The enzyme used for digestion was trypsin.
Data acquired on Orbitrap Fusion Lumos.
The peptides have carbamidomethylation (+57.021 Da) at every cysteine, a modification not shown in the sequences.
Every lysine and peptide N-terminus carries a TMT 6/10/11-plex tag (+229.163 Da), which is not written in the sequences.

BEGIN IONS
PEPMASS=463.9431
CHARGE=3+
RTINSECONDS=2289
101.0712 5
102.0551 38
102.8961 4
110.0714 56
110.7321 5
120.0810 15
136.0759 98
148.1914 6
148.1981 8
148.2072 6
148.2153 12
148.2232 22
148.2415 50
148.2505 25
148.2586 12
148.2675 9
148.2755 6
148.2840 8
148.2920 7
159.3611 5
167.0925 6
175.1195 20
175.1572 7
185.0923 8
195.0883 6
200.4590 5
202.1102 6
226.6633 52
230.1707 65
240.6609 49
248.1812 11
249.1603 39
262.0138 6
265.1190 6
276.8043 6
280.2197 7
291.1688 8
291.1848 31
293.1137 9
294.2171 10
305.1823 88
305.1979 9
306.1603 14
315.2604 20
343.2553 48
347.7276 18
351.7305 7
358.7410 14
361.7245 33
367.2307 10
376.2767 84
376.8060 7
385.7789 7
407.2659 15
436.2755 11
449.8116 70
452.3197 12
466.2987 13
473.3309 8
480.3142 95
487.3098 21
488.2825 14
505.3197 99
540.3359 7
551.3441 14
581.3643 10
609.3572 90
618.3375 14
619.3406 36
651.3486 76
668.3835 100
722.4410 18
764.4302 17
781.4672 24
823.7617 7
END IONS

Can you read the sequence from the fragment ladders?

The precursor has m/z 463.9431 and charge 3+, which gives a neutral mass of 1388.807 Da.

Start at 19.018 (water plus a proton) and follow the y series from the C-terminus:
y1 376.2767: +357.2589 = K(+229.16)
y2 505.3197: +129.0430 = E
y3 668.3835: +163.0638 = Y
y4 781.4672: +113.0837 = L/I
From the final y ion to the whole peptide (MH+): 608.35 = an unresolved gap

b ladder as read from the N-terminus, with a proton (1.007) as the base:
b1 343.2553: +342.2480 = L/I with the terminal +229.16
b2 480.3142: +137.0589 = H
b3 609.3572: +129.0430 = E
b4 722.4410: +113.0838 = L/I
Last b -> MH+ - H2O (whole peptide): 649.36 = an unresolved gap

matched_peptide = LHELYEK; calculated_mass = 1388.807 Da. Caveat: nothing in these steps tells L from I.

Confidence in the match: 99%
Ions assigned:
mz,ion
102.0551,Imm-E
110.0714,Imm-H
136.0759,Imm-Y
230.1707,intact tag
240.6609,b2 2+
265.1190,int(YE-CO)
293.1137,int(YE)
305.1823,b3 2+
315.2604,a1
343.2553,b1
361.7245,b4 2+
376.2767,y1
452.3197,a2
480.3142,b2
487.3098,y2-H2O
505.3197,y2
581.3643,a3
609.3572,b3
668.3835,y3
722.4410,b4
781.4672,y4